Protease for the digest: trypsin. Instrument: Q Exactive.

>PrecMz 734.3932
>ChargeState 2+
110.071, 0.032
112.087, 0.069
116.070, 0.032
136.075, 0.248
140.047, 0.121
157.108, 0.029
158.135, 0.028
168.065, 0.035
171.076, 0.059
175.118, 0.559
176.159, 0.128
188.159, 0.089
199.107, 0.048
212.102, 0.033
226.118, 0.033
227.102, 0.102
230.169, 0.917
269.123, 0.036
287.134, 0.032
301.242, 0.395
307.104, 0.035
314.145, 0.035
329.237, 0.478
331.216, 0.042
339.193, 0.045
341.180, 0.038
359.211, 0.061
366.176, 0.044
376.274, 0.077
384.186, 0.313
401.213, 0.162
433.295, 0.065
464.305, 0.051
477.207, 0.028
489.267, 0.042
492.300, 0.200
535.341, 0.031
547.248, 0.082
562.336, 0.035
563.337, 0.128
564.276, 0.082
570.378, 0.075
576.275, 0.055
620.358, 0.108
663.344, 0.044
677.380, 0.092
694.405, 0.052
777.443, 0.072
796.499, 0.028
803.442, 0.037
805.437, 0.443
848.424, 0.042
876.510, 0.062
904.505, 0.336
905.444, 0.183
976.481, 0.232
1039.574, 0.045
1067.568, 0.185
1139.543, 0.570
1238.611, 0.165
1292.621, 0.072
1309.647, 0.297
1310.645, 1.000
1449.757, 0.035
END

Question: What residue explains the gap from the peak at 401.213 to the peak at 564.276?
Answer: The spacing of 163.063 matches tyrosine (Y), whose residue mass is 163.063.

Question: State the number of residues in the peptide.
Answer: The peptide is 11 residues long.

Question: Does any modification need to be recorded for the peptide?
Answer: Yes, the following: a TMT 6/10/11-plex tag on the N-terminus.

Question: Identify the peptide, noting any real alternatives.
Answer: (tmt)-VYAGGQVYPER
Confidence: 0.99

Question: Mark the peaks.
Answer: 230.169 is intact tag | 1139.543 is y10+ | 175.118 is y1+ | 329.237 is b1+ | 805.437 is b6+ | 301.242 is a1+ | 904.505 is b7+ | 384.186 is y3-NH3+ | 136.075 is imm Y | 976.481 is y9+ | 492.300 is b2+ | 1067.568 is b8+ | 905.444 is y8+ | 401.213 is y3+ | 563.337 is b3+ | 620.358 is b4+ | 227.102 is int PE | 677.380 is b5+ | 547.248 is y4-NH3+ | 564.276 is y4+ | 777.443 is a6+ | 112.087 is imm R-NH3 | 876.510 is a7+ | 464.305 is a2+ | 199.107 is int PE-CO | 1039.574 is a8+ | 663.344 is y5+ | 848.424 is y7+ | 314.145 is int AGGQ | 287.134 is y2-NH3+ | 535.341 is a3+ | 157.108 is y1-H2O+

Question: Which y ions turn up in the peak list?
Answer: y1, y3, y4, y5, y7, y8, y9 and y10.

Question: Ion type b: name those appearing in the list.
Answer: b1, b2, b3, b4, b5, b6, b7 and b8.

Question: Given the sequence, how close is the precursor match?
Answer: The mass error is -0.2 ppm, as the calculated m/z is 734.3933.

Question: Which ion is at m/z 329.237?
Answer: The peak at m/z 329.237 is the ion b1+, which here means the first residue (V), charge 1+.